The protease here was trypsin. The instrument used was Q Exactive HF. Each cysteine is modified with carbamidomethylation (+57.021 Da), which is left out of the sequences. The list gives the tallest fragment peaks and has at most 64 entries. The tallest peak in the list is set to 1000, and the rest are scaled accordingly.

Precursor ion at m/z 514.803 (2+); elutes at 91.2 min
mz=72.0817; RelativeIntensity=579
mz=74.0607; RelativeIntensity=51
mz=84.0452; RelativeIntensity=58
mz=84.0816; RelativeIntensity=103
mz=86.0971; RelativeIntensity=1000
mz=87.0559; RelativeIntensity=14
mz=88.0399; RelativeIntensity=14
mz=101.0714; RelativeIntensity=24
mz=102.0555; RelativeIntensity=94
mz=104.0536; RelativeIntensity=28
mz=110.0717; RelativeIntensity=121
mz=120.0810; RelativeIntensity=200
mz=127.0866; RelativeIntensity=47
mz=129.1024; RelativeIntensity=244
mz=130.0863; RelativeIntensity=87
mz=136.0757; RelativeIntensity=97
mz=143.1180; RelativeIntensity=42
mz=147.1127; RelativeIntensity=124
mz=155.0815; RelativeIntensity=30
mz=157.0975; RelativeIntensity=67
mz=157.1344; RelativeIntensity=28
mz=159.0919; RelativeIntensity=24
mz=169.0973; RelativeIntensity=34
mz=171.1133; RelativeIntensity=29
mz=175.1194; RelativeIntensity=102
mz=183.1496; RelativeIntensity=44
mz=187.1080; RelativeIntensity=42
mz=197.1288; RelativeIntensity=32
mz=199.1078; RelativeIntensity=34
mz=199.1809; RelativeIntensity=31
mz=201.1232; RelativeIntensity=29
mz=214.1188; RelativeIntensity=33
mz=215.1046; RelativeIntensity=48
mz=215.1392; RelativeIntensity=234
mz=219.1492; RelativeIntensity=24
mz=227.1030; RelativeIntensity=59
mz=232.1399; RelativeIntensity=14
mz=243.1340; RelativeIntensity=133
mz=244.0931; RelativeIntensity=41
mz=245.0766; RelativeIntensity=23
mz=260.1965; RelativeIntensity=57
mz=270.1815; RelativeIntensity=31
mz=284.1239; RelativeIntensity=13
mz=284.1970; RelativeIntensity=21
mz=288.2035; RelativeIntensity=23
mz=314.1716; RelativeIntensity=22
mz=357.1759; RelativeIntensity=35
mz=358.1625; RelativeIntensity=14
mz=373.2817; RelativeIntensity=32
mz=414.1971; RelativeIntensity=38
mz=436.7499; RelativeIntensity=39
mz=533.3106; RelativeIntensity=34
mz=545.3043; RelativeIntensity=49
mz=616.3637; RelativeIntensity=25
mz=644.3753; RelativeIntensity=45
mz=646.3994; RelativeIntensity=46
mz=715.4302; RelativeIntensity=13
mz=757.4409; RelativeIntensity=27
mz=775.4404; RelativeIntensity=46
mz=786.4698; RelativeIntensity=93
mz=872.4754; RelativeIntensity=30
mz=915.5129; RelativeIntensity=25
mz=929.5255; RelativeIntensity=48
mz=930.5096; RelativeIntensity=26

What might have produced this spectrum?
LEAVNELLK, 99%

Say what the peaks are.
147.11,y1+
260.20,y2+
373.28,y3+
616.36,y5+
715.43,y6+
786.47,y7+
915.51,y8+
243.13,b2+
314.17,b3+
129.10,y1-H2O+
130.09,y1-NH3+
215.14,a2+
143.12,internal AV-CO
171.11,internal AV
214.12,internal VN
244.09,internal NE
357.18,internal NEL
414.20,internal EAVN
72.08,imm(V)
84.05,imm(E-H2O)
84.08,imm(K-NH3)
86.10,imm(L/I)
87.06,imm(N)
102.06,imm(E)

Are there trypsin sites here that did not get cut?
Zero missed sites.

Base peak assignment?
The peak at m/z 86.0971 is the ion imm(L/I), which here means the immonium ion of leucine or isoleucine.

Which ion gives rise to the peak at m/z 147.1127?
The ion y1+ accounts for m/z 147.1127: the last residue (K), charge 1+.